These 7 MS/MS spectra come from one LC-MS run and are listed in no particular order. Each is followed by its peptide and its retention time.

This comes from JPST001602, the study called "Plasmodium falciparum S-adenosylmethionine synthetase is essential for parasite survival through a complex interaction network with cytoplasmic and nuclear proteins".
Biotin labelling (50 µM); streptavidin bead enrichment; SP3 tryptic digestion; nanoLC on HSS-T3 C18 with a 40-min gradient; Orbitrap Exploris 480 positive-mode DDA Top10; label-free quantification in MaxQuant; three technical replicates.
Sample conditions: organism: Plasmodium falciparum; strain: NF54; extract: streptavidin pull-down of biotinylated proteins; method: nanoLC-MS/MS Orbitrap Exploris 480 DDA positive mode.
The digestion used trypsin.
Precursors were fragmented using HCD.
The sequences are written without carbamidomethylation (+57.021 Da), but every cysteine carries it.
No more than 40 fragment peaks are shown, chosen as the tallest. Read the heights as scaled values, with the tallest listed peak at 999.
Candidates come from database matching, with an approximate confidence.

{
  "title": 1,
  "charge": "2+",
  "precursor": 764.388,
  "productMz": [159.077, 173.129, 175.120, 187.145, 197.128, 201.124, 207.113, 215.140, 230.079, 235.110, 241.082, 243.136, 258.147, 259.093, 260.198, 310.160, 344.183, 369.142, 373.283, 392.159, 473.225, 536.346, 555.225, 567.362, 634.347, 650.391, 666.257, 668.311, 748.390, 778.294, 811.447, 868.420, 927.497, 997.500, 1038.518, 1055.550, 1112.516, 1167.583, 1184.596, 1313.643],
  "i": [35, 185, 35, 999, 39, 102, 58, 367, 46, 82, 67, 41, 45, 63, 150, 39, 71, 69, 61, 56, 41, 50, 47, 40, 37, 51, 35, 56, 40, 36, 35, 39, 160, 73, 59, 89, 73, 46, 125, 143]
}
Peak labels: 260.198 -> y2, 373.283 -> y3, 536.346 -> y4, 650.391 -> y5, 927.497 -> y7, 1055.550 -> y8, 1184.596 -> y9, 1313.643 -> y10, 215.140 -> b2, 344.183 -> b3, 473.225 -> b4, 1038.518 -> y8-NH3, 1167.583 -> y9-NH3, 197.128 -> b2-H2O, 187.145 -> a2, 241.082 -> int. EE-H2O, 243.136 -> int. LE, 259.093 -> int. EE, 392.159 -> int. YNN, 555.225 -> int. YNNY
Candidate: TLEEQYNNYILK (0.99)
RT: 28.5 min

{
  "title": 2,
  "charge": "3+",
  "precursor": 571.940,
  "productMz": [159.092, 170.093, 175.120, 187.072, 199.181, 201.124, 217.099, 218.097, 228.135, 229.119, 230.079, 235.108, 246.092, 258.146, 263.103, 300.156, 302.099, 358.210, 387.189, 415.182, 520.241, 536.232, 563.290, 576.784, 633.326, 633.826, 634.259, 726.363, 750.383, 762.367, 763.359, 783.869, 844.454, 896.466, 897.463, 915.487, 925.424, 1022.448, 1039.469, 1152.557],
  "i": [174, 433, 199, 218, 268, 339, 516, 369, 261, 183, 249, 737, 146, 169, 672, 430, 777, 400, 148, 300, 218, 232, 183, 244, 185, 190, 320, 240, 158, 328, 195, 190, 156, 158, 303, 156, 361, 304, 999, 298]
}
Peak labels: 634.259 -> y5, 762.367 -> y6, 925.424 -> y7, 1039.469 -> y8, 520.241 -> y8²⁺, 1152.557 -> y9, 576.784 -> y9²⁺, 633.326 -> y10²⁺, 726.363 -> y12²⁺, 783.869 -> y13²⁺, 263.103 -> b2, 258.146 -> y2-H2O, 1022.448 -> y8-NH3, 235.108 -> a2, 187.072 -> int. DA, 201.124 -> int. DL-CO, 228.135 -> int. IN, 229.119 -> int. DL, 230.079 -> int. DN, 300.156 -> int. ADL, 302.099 -> int. DAD, 415.182 -> int. DADL, 633.826 -> y10²⁺+i
Candidate: FDADLINYKEDNEK (0.99)
RT: 25.6 min

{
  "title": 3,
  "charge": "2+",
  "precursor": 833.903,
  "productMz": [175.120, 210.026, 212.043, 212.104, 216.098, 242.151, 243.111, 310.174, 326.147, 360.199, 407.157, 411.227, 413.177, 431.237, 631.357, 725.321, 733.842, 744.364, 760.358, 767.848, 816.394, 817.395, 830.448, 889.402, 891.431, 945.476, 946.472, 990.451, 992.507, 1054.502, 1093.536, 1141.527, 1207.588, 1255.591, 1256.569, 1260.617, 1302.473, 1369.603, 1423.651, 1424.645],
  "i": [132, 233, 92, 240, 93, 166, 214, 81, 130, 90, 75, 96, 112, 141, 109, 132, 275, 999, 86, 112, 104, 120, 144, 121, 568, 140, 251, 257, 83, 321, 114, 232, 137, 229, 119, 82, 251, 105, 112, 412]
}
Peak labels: 175.120 -> y1, 744.364 -> y6, 891.431 -> y7, 1054.502 -> y8, 1141.527 -> y9, 1255.591 -> y10, 1369.603 -> y11, 733.842 -> y12²⁺, 725.321 -> y12-NH3²⁺, 326.147 -> int. PNN, 413.177 -> int. SPNN
Candidate: LSPNNSYFPNTQER (0.90)
RT: 23.8 min

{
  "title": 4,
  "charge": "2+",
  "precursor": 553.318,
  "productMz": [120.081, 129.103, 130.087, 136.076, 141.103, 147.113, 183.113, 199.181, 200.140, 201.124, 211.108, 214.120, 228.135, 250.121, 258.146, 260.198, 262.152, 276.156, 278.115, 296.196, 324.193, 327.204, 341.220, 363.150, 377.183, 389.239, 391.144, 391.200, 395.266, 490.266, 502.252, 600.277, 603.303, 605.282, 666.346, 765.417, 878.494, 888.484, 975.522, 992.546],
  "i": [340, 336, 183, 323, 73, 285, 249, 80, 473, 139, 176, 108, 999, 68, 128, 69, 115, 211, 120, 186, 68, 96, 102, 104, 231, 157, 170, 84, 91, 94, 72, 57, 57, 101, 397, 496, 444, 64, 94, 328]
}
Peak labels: 147.113 -> y1, 276.156 -> y2, 389.239 -> y3, 666.346 -> y5, 765.417 -> y6, 878.494 -> y7, 992.546 -> y8, 228.135 -> b2, 341.220 -> b3, 129.103 -> y1-H2O, 130.087 -> y1-NH3, 258.146 -> y2-H2O, 975.522 -> y8-NH3, 211.108 -> b2-NH3, 324.193 -> b3-NH3, 200.140 -> a2, 214.120 -> int. VN, 250.121 -> int. NY-CO, 278.115 -> int. NY, 327.204 -> int. NIV, 377.183 -> int. VNY, 391.200 -> int. NYI, 490.266 -> int. IVNY, 136.076 -> imm. Y
Candidate: INIVNYIEK (0.90) / LNLVNIYEK (0.05)
More than one sequence is compatible with the scan.
RT: 31.5 min

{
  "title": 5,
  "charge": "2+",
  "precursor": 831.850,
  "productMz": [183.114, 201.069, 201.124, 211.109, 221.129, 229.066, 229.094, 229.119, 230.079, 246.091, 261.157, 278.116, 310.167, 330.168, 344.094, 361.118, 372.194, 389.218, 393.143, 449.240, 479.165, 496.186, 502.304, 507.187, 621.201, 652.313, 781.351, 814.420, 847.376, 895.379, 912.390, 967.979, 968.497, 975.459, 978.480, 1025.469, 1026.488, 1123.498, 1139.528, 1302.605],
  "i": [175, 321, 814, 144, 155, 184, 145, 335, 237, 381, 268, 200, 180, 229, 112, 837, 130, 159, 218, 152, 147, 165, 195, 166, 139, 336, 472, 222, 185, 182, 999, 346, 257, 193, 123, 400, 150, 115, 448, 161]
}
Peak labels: 652.313 -> y5, 781.351 -> y6, 912.390 -> y7, 1025.469 -> y8, 1139.528 -> y9, 246.091 -> b2, 361.118 -> b3, 229.066 -> b2-NH3, 344.094 -> b3-NH3, 621.201 -> b5-NH3, 229.094 -> int. NN, 230.079 -> int. ND, 278.116 -> int. YN, 393.143 -> int. NDY, 507.187 -> int. NDYN
Candidate: MNDYNIMENNNYK (0.99)
RT: 24.5 min

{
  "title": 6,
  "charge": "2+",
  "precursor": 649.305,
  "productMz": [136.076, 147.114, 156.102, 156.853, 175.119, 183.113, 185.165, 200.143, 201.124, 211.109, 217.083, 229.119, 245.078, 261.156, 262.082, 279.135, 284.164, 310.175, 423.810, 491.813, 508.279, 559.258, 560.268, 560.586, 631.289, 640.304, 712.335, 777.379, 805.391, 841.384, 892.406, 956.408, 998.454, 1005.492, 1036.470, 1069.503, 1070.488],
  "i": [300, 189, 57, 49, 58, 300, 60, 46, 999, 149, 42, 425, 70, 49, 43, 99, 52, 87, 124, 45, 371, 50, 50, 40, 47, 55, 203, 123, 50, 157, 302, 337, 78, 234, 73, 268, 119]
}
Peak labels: 147.114 -> y1, 310.175 -> y2, 508.279 -> y4, 712.335 -> y6, 841.384 -> y7, 956.408 -> y8, 1069.503 -> y9, 229.119 -> b2, 777.379 -> y7-CH4SO, 892.406 -> y8-CH4SO, 1005.492 -> y9-CH4SO, 211.109 -> b2-H2O, 201.124 -> a2, 640.304 -> parent-H2O²⁺, 217.083 -> int. DE-CO, 245.078 -> int. DE, 136.076 -> imm. Y
Candidate: EVLDEGM[+15.9949]PTYK (0.99)
RT: 20.2 min

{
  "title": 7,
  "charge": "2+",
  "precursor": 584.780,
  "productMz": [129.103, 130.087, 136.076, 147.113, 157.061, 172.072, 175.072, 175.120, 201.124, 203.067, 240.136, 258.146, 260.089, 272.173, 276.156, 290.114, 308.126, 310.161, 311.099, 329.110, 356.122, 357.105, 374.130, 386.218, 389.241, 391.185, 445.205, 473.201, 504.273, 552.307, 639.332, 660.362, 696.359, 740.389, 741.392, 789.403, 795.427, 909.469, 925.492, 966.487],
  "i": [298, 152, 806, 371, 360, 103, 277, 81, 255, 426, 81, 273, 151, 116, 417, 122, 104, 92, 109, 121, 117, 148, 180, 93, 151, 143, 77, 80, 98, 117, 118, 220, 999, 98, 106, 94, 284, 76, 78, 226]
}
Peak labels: 147.113 -> y1, 276.156 -> y2, 389.241 -> y3, 552.307 -> y4, 639.332 -> y5, 696.359 -> y6, 795.427 -> y7, 909.469 -> y8, 966.487 -> y9, 203.067 -> b2, 260.089 -> b3, 374.130 -> b4, 473.201 -> b5, 129.103 -> y1-H2O, 130.087 -> y1-NH3, 258.146 -> y2-H2O, 356.122 -> b4-H2O, 357.105 -> b4-NH3, 175.072 -> a2, 445.205 -> a5, 172.072 -> int. GN, 290.114 -> int. GSY-H2O, 308.126 -> int. GSY, 136.076 -> imm. Y
Candidate: SDGNVGSYLEK (0.99)
RT: 21.1 min